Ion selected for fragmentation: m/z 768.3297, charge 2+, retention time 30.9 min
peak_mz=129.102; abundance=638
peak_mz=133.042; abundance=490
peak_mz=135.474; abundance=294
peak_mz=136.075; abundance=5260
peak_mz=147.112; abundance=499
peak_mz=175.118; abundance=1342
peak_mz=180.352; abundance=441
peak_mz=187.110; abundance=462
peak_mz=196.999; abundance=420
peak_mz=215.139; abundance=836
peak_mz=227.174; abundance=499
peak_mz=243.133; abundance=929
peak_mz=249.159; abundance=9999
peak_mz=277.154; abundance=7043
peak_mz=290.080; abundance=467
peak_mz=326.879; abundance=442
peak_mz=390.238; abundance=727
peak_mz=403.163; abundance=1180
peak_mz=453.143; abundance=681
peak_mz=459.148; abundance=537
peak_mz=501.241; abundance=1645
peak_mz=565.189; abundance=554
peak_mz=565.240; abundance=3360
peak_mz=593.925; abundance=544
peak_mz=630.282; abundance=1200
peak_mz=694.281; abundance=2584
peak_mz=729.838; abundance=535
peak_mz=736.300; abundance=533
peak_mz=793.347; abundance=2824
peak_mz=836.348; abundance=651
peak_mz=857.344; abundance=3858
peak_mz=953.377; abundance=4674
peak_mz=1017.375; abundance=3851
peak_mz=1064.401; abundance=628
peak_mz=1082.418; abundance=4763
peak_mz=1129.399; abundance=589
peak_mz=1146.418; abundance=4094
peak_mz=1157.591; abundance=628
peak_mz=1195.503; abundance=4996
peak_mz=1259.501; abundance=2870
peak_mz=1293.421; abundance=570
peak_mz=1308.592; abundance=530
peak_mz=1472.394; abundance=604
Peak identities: y1 at 175.12; y5 at 565.24; y6 at 694.28; y7 at 857.34; y8 at 1017.38; y9 at 1146.42; y10 at 1259.50; b2 at 277.15; b3 at 390.24; y5-CH4SO at 501.24; y6-CH4SO at 630.28; y7-CH4SO at 793.35; y8-CH4SO at 953.38; y9-CH4SO at 1082.42; y9-NH3 at 1129.40; y10-CH4SO at 1195.50; y11-CH4SO at 1308.59; a2 at 249.16; internal-LE-CO at 215.14; internal-LL at 227.17; internal-LE at 243.13; internal-EC(cam) at 290.08; internal-LEC(cam) at 403.16; internal-EC(cam)Y at 453.14; imm. C(cam) at 133.04; imm. Y at 136.08
Proposed peptide: YLLEC(cam)YEGGM(ox)ER
Estimated probability: 99%
Precursor error: +1.1 ppm
Matched intensity: 89%
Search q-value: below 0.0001
From protein: Xanthine dehydrogenase, molybdenum binding subunit apoprotein (Fjoh_4200, A5FC64)
Location: 391-402
Taxon: Flavobacterium johnsoniae
Order not shown by the fragments: Y1-L2, G8-E11

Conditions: Sample: Flavobacterium johnsoniae UW101. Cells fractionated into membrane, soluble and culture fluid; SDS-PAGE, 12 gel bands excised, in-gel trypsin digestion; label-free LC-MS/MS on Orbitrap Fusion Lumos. Sample conditions: strain: UW101; extract: SDS-PAGE gel bands, trypsin digest. Protein cleavage by trypsin. Instrument: Orbitrap Fusion Lumos.